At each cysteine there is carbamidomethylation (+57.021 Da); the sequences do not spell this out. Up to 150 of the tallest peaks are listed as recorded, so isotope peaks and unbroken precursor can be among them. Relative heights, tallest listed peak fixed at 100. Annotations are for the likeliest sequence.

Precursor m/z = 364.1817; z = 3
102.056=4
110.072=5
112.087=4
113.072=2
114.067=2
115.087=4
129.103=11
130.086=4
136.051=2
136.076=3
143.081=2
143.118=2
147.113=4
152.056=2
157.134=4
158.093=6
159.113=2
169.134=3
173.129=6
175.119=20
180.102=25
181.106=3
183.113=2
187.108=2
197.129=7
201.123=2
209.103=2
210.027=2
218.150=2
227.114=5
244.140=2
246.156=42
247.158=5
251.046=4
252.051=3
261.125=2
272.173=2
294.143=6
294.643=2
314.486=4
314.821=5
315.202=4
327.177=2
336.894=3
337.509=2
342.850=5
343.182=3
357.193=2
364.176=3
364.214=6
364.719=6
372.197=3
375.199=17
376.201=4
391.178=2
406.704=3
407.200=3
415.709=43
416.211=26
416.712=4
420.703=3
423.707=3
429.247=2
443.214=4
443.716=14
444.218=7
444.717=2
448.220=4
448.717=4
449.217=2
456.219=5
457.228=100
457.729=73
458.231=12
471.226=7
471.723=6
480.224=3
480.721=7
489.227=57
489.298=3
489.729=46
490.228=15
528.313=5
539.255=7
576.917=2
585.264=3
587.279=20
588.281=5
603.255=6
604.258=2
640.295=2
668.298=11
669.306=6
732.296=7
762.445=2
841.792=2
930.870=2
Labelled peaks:
* 175.119 = y1
* 246.156 = y2
* 375.199 = y3
* 587.279 = y5
* 294.143 = y5²⁺
* 372.197 = y6²⁺
* 415.709 = y7²⁺
* 489.227 = y8²⁺
* 261.125 = b2
* 158.093 = y1-NH3
* 406.704 = y7-H2O²⁺
* 407.200 = y7-NH3²⁺
* 457.228 = y8-CH4SO²⁺
* 480.224 = y8-H2O²⁺
* 197.129 = b2-CH4SO
* 342.850 = parent-CH4SO³⁺
* 244.140 = internal-SR
* 391.178 = internal-M[+15.9949]SR
* 456.219 = internal-SRPD
* 102.056 = imm(E)
* 112.087 = imm(R-NH3)
* 247.158 = y2 iso1
* 294.643 = y5²⁺ iso1
* 343.182 = parent-CH4SO³⁺ iso1
* 376.201 = y3 iso1
* 416.211 = y7²⁺ iso1
* 416.712 = y7²⁺ iso2
* 457.729 = y8-CH4SO²⁺ iso1
* 458.231 = y8-CH4SO²⁺ iso2
* 489.729 = y8²⁺ iso1
* 490.228 = y8²⁺ iso2
* 588.281 = y5 iso1
Top hit: IM[+15.9949]SRPDEAR
Estimated confidence: 0.99
Mods: oxidation on M2
Elemental formula: C43H75N15O16S
Share of listed intensity explained: 67%
Bond coverage: 7 of 8
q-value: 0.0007
Organism: Burkholderia thailandensis

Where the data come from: Organisms in this study: Homo sapiens and Burkholderia thailandensis. Sample conditions: extract: total lysate (input); fraction: gel band 9. The protease used was trypsin. Mass spectrometer: Q Exactive.